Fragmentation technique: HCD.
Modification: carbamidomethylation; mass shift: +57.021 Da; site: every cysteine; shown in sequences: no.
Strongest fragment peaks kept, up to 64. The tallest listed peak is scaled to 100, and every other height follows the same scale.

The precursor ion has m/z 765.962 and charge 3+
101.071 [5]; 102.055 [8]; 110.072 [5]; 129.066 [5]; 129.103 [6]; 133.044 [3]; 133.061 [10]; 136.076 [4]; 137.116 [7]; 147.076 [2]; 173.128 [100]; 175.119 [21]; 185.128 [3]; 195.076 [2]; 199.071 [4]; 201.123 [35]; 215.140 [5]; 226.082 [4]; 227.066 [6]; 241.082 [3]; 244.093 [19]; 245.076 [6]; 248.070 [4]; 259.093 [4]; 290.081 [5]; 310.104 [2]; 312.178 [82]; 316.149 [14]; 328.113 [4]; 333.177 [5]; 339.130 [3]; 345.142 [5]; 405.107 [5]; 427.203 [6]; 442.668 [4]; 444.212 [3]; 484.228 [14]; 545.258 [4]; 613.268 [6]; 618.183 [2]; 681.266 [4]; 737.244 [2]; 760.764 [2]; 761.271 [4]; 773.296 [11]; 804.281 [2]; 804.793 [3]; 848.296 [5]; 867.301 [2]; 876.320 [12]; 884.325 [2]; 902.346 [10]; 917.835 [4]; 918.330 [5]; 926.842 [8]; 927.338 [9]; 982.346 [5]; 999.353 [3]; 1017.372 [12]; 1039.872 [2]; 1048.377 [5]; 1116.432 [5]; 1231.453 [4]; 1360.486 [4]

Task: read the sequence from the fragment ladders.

At charge 3+, a precursor m/z of 765.962 gives a neutral mass of 2294.864 Da.

y ladder as read from the C-terminus, with water plus a proton (19.018) as the base:
y1 175.119: +156.101 = R
y2 312.178: +137.059 = H
y3 427.203: +115.025 = perhaps D
y4 484.228: +57.025 = G
y5 613.268: +129.040 = E
y6 773.296: +160.028 = C(+57.02)
y7 902.346: +129.050 = E
y8 1017.372: +115.026 = D
y9 1116.432: +99.060 = V
y10 1231.453: +115.021 = D
y11 1360.486: +129.033 = E
Between the last y ion and the whole peptide (MH+): 935.39 = a gap, left open

b series, read from the N-terminus, beginning at a proton (1.007):
b2 201.123: +200.116 = maybe L/I + S, or T + V; order not shown
b3 316.149: +115.026 = D
b4 444.212: +128.063 = Q
b5 545.258: +101.046 = T

b 545.258 plus y 1360.486 differs from the neutral mass plus two protons by 391.13 = a gap, left open

Partial sequence: [200.116 Da]DQT[391.13 Da]EDVDECEG[115.025 Da]HR.

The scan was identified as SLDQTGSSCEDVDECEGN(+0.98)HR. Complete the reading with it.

The gap of 200.116 is SL, calculated 200.116.
The gap of 391.13 is GSSC(+57.02), calculated 391.116.
The gap of 115.025 is N(+0.98), calculated 115.027.
Peptide mass: 2294.865 Da (calculated).

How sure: 0.99
Matched peaks: 101.071 -> immonium Q, 102.055 -> immonium E, 110.072 -> immonium H, 133.044 -> immonium C(cam), 173.128 -> a2, 175.119 -> y1, 201.123 -> b2, 227.066 -> int(ED-H2O), 244.093 -> int(DQ), 245.076 -> int(ED), 248.070 -> int(SC), 290.081 -> int(CE), 312.178 -> y2, 316.149 -> b3, 345.142 -> int(DQT), 405.107 -> int(CED), 427.203 -> y3, 442.668 -> y7-H2O 2+, 444.212 -> b4, 484.228 -> y4, 545.258 -> b5, 613.268 -> y5, 760.764 -> y12 2+, 773.296 -> y6, 804.281 -> y13 2+, 867.301 -> y15-H2O 2+, 876.320 -> y15 2+, 884.325 -> y7-H2O, 902.346 -> y7, 917.835 -> y16-H2O 2+, 918.330 -> y16-NH3 2+, 926.842 -> y16 2+, 927.338 -> y16 2+ M+1, 982.346 -> y17-NH3 2+, 999.353 -> y8-H2O, 1017.372 -> y8, 1039.872 -> y18-NH3 2+, 1048.377 -> y18 2+, 1116.432 -> y9, 1231.453 -> y10, 1360.486 -> y11